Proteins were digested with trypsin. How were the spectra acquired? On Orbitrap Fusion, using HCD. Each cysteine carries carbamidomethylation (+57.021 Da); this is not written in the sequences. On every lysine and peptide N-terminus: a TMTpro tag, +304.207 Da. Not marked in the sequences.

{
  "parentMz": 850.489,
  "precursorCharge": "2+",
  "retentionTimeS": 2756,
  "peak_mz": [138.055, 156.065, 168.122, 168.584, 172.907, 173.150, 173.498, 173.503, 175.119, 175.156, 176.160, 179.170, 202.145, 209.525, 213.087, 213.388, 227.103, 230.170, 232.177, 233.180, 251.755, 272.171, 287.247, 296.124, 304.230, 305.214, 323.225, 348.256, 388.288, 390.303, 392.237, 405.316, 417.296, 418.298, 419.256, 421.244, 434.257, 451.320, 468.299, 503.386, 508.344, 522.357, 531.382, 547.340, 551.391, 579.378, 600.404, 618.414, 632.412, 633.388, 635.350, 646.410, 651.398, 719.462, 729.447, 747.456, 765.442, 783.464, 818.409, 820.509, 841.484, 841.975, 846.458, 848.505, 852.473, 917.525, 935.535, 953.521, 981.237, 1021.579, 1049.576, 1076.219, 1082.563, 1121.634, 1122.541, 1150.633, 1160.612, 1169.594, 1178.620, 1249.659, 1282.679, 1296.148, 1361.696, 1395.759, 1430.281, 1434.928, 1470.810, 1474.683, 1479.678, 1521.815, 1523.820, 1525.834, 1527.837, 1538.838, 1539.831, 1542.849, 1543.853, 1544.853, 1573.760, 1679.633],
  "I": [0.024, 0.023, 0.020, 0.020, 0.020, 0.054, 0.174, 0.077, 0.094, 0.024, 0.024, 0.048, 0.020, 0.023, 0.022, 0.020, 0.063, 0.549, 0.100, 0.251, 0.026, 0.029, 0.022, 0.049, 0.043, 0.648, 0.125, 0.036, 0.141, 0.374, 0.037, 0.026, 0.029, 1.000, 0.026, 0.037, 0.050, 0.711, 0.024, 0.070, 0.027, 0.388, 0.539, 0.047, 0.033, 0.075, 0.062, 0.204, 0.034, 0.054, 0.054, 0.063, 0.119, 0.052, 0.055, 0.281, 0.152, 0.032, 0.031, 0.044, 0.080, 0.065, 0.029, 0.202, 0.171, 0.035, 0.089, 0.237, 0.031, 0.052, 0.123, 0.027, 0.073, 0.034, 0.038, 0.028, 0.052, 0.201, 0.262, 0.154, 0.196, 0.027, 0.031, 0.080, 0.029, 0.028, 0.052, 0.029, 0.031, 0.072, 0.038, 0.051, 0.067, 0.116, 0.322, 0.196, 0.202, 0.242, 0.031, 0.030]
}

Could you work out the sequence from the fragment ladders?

The precursor has m/z 850.489 and charge 2+, which gives a neutral mass of 1698.963 Da.

Series: y; read from: C-terminus; start: water plus a proton (19.018):
y1 451.320: +432.302 = K(+304.21)
y2 522.357: +71.037 = A
y3 651.398: +129.041 = E
y4 765.442: +114.044 = N
y5 852.473: +87.031 = S
y6 953.521: +101.048 = T
y7 1082.563: +129.042 = E
y8 1169.594: +87.031 = S
y9 1282.679: +113.085 = L/I
The last y ion falls 417.29 short of MH+, which corresponds to L/I with the terminal +304.21

b ladder, starting at 1.007 for a proton, read from the N-terminus:
b1 418.298: +417.291 = L/I with the terminal +304.21
b2 531.382: +113.084 = L/I
b3 618.414: +87.032 = S
b4 747.456: +129.042 = E
b5 848.505: +101.049 = T
b6 935.535: +87.030 = S
b7 1049.576: +114.041 = N
b8 1178.620: +129.044 = E
b9 1249.659: +71.039 = A
Gap between the last b ion and the whole peptide (MH+, less water): 432.30 = K(+304.21)

Peptide: LLSETSNEAK | calculated mass: 1698.965 Da. Telling L from I takes more than these masses.

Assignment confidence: firm, 99%
Marked peaks: 451.32 -> y1 +K, 522.36 -> y2 +A, 651.40 -> y3 +E, 765.44 -> y4 +N, 852.47 -> y5 +S, 953.52 -> y6 +T, 1082.56 -> y7 +E, 1169.59 -> y8 +S, 1282.68 -> y9 +L, 418.30 -> b1 +L, 531.38 -> b2 +L, 618.41 -> b3 +S, 747.46 -> b4 +E, 848.51 -> b5 +T, 935.54 -> b6 +S, 1049.58 -> b7 +N, 1178.62 -> b8 +E, 1249.66 -> b9 +A, 633.39 -> y3-H2O, 600.40 -> b3-H2O, 729.45 -> b4-H2O, 917.53 -> b6-H2O, 1160.61 -> b8-H2O, 390.30 -> a1, 503.39 -> a2, 719.46 -> a4, 820.51 -> a5, 1021.58 -> a7, 1150.63 -> a8, 841.48 -> p-H2O++, 841.98 -> p-NH3++, 305.21 -> cleaved tag